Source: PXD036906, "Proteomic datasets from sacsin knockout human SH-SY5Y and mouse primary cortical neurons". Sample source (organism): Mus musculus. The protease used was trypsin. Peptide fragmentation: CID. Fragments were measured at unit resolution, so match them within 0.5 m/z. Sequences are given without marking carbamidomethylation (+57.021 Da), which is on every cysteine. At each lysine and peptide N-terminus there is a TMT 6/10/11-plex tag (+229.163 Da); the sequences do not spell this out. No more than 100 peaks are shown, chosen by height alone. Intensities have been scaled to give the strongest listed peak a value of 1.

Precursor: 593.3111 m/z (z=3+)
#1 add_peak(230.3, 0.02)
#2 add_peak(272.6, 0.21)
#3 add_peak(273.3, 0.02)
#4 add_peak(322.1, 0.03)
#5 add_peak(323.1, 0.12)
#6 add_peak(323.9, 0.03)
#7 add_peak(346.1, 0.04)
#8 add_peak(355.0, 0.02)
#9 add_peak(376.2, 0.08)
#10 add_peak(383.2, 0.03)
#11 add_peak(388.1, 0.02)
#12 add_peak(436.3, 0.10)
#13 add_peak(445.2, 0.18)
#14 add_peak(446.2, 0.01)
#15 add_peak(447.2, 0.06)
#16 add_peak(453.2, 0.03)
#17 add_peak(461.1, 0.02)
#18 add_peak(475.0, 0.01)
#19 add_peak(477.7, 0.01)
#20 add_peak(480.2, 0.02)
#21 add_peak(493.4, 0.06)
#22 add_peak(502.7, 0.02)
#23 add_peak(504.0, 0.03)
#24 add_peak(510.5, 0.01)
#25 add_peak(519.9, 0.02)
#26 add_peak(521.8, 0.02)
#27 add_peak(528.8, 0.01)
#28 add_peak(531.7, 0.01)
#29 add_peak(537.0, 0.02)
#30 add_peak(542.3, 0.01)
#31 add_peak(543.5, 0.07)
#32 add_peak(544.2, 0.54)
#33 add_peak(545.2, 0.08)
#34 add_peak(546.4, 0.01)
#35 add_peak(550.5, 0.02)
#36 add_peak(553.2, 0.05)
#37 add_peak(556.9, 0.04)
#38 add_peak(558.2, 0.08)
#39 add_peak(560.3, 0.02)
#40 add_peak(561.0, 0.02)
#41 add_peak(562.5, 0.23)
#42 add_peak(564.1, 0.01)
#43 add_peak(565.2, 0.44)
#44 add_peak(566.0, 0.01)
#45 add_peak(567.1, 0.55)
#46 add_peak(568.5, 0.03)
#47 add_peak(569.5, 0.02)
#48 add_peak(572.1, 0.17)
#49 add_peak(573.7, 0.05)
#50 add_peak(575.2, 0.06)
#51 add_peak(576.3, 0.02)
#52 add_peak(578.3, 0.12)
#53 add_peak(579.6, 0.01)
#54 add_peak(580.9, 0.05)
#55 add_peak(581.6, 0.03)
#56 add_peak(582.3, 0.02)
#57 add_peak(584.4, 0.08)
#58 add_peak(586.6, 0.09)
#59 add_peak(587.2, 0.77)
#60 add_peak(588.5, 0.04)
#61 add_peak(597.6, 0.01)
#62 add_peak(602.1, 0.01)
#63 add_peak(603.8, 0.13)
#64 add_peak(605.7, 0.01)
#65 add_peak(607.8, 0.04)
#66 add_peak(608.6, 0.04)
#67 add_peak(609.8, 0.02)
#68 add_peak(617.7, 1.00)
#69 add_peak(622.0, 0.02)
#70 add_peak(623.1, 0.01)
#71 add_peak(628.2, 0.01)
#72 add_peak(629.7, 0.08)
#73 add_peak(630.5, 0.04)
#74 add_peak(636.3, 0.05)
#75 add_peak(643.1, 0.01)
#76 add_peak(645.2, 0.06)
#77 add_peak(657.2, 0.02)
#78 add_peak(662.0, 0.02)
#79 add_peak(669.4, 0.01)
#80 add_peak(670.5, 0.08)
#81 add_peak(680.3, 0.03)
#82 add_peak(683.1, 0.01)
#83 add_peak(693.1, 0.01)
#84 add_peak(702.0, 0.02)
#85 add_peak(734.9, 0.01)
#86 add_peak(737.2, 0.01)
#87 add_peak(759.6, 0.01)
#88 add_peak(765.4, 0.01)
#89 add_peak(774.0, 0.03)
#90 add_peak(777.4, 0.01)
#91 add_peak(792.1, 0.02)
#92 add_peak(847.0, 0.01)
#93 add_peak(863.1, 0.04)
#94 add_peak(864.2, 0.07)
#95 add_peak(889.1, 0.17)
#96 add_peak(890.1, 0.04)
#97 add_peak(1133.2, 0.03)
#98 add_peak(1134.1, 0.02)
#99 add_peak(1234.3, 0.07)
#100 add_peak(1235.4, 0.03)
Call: SAPCEDPFTPAK - 99%
Chemical formula: C73[13C]8H126N16[15N]2O24S
Theoretical neutral mass: 1776.9122 Da
Error: -0.4 ppm
Share of listed intensity explained: 55%
Backbone bonds with an ion: 6 of 11
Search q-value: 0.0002
Measured neutral mass: 1776.911 Da
Labelled peaks: 272.6 = y3^2+ | 323.1 = y4^2+ or b4^2+ | 376.2 = y1 | 388.1 = b2 | 436.3 = y6-H2O^2+ or b6-H2O^2+ | 445.2 = y6^2+ or b6^2+ | 447.2 = y2 | 502.7 = y7^2+ | 544.2 = y3 | 545.2 = y3 13C | 567.1 = y8^2+ or b8^2+ | 587.2 = prec-H2O^3+ | 617.7 = b9^2+ | 889.1 = b6 | 890.1 = b6 13C | 1234.3 = b9 | 1235.4 = b9 13C